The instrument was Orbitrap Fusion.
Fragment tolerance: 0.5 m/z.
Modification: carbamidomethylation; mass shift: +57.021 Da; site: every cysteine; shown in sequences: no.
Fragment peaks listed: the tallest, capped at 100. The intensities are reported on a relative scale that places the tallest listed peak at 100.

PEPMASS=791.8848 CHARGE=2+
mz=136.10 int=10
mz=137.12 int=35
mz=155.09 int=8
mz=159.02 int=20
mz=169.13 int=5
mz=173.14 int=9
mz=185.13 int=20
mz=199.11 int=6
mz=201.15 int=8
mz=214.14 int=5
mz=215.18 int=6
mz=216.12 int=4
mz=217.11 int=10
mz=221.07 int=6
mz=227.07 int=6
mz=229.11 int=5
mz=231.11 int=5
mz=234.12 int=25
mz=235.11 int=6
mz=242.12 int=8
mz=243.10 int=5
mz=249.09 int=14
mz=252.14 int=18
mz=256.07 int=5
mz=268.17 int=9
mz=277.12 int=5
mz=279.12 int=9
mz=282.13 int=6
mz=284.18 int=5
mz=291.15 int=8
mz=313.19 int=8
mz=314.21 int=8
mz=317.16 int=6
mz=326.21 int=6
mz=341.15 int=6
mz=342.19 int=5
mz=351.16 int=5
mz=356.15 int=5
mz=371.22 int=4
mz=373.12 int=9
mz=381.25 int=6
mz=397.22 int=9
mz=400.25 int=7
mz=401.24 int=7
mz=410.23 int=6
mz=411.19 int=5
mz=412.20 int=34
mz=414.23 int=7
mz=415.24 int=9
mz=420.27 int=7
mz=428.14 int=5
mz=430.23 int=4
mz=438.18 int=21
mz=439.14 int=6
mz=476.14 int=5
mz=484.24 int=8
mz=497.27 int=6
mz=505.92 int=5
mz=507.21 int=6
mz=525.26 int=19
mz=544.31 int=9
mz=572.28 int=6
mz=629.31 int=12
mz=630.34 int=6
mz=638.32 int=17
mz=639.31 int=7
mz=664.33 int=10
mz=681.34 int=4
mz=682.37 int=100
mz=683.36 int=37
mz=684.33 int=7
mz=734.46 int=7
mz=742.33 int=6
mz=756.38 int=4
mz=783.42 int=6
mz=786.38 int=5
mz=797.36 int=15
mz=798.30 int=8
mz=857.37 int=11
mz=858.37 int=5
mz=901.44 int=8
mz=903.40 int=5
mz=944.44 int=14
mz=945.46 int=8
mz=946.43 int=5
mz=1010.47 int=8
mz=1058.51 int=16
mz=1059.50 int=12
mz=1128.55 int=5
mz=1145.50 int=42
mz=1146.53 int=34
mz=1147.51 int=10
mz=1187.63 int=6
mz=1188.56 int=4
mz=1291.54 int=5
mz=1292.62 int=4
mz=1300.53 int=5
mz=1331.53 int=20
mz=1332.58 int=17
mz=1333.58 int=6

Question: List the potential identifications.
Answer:
1. DK(+8)WSNFDPTGLER(+10): 99%

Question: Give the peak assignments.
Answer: 185.13 y1; 484.24 y4; 682.37 y6; 797.36 y7; 944.44 y8; 1058.51 y9; 1145.50 y10; 1331.53 y11; 734.46 y12^2; 252.14 b2; 438.18 b3; 525.26 b4; 639.31 b5; 786.38 b6; 901.44 b7; 664.33 y6-H2O; 234.12 b2-H2O; 420.27 b3-H2O; 507.21 b4-H2O; 497.27 a4; 159.02 imm. W; 439.14 b3 M+1; 683.36 y6 M+1; 798.30 y7 M+1; 945.46 y8 M+1; 1059.50 y9 M+1; 1146.53 y10 M+1; 1332.58 y11 M+1

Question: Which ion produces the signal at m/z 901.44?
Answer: Peak at m/z 901.44, assigned b7: the first 7 residues (DKWSNFD), charge 1+.